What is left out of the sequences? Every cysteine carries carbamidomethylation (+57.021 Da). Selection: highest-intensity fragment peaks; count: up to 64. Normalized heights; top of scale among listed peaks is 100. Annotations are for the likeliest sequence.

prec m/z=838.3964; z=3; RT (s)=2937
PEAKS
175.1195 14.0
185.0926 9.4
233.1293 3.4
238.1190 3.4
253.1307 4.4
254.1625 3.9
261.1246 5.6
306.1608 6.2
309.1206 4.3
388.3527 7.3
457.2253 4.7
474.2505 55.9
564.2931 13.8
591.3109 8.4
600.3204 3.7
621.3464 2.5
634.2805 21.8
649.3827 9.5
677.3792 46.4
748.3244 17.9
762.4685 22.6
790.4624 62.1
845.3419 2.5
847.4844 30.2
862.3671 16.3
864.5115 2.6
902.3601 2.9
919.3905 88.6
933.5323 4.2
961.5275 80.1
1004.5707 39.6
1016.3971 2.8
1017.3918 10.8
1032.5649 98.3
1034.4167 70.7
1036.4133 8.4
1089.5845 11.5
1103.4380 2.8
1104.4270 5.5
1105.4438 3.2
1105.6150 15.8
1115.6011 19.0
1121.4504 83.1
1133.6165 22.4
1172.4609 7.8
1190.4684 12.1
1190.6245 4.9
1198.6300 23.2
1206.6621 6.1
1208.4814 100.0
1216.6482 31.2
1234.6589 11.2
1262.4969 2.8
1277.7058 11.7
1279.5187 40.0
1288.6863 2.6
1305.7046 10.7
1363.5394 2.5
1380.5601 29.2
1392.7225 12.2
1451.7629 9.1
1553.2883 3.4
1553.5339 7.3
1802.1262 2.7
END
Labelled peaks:
| m/z | ion |
|---|---|
| 1208.48 | y11 |
| 1032.56 | b9 |
| 919.39 | y8 |
| 1121.45 | y10 |
| 961.53 | b8 |
| 1034.42 | y9 |
| 790.46 | b6 |
| 474.25 | y4 |
| 677.38 | b5 |
| 1279.52 | y12 |
| 1004.57 | a9 |
| 1216.65 | b11-H2O |
| 847.48 | b7 |
| 1380.56 | y13 |
| 762.47 | a6 |
| 1133.62 | b10 |
| 634.28 | y5 |
| 1115.60 | b10-H2O |
| 748.32 | y6 |
| 862.37 | y7 |
| 1105.62 | a10 |
| 175.12 | y1 |
| 564.29 | b4 |
| 1392.72 | b13 |
| 1190.47 | y11-H2O |
| 1277.71 | a12 |
| 1234.66 | b11 |
| 1017.39 | y9-NH3 |
| 1305.70 | b12 |
| 649.38 | a5 |
| 306.16 | y2 |
| 1206.66 | a11 |
| 261.12 | internal-PY |
| 1104.43 | y10-NH3 |
| 457.23 | y4-NH3 |
| 933.53 | a8 |
| 254.16 | b2 |
| 233.13 | internal-PY-CO |
| 902.36 | y8-NH3 |
| 1016.40 | y9-H2O |
| 1103.44 | y10-H2O |
| 1262.50 | y12-NH3 |
| 845.34 | y7-NH3 |
| 1363.54 | y13-NH3 |
Shortlist:
- RPYFIIGNATTASSDGNNCPAMR [confident]
Formula: C105H165N33O35S2; Monoisotopic mass: 2512.1587 Da; Error: +3.4 ppm; Explained intensity: 90%; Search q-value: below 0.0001; Observed mass: 2512.167 Da

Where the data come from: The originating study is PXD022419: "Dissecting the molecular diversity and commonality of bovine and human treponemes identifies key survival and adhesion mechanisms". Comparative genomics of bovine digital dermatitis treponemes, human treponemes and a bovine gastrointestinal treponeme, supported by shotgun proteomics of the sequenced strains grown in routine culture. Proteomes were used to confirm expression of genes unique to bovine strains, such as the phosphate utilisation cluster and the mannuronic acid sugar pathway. Sample conditions: organism: Treponema phagedenis; material: cell pellet. The digest was prepared with trypsin. Instrument | Q Exactive.